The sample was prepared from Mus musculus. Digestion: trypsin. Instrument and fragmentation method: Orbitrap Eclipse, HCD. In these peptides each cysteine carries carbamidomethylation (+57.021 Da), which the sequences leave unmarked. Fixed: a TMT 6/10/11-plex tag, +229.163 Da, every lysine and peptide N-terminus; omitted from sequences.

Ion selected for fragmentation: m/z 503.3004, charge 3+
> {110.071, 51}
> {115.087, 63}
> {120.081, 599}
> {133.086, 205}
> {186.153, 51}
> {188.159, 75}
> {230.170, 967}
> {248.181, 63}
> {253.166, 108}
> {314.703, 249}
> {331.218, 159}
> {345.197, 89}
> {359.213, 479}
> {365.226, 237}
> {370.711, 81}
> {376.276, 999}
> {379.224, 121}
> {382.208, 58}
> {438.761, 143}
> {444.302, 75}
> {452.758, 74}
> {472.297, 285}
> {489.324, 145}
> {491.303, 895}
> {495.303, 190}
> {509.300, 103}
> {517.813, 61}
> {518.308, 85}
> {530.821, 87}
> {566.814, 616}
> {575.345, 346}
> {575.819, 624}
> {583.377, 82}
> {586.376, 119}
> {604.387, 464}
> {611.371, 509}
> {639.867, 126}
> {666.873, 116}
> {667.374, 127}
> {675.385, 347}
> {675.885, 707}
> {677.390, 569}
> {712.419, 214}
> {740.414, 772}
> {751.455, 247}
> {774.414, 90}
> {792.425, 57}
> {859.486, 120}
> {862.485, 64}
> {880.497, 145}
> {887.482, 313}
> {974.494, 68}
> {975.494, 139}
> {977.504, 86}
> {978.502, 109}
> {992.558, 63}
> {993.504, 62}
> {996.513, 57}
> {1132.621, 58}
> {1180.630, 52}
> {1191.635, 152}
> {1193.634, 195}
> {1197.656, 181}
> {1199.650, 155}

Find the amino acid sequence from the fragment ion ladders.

The neutral mass calculated from the precursor m/z 503.3004 and charge 3+ is 1506.879 Da.

The y ladder begins at 19.018 (water plus a proton) and is read from the C-terminus:
y1 376.276: +357.258 = K(+229.16)
y2 491.303: +115.027 = D
y3 604.387: +113.084 = L/I
y4 751.455: +147.068 = F
y5 880.497: +129.042 = E
Subtract the last y ion from the whole peptide (MH+): 627.39 = residues not identified by this step

b ions: N-terminus first, starting mass one proton (1.007):
b1 359.213: +358.206 = E with the terminal +229.16
b2 472.297: +113.084 = L/I
b 1132.621: +660.324 = residues not identified by this step
Step from the final b ion to the whole peptide (MH+ - H2O): 357.26 = K(+229.16)

Across the two ladders, b 472.297 to the complement of y 880.497: 156.10 = R

It matches ELREFLDK, which is 1506.881 Da by calculation. The steps do not tell L from I, so the letters chosen there are not shown by the ladders.

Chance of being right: 99%
Peak labels:
  376.276 y1
  230.170 whole tag
  491.303 y2
  740.414 b4-NH3
  566.814 b7++
  120.081 imm(F)
  611.371 b3-NH3
  359.213 b1
  604.387 y3
  575.345 y7++
  887.482 b5-NH3
  472.297 b2
  314.703 b3++
  751.455 y4
  331.218 a1
  880.497 y5
  379.224 b4++
  586.376 y3-H2O
  509.300 b6++
  370.711 b4-NH3++
  444.302 a2
  452.758 b5++
  862.485 y5-H2O
  1132.621 b7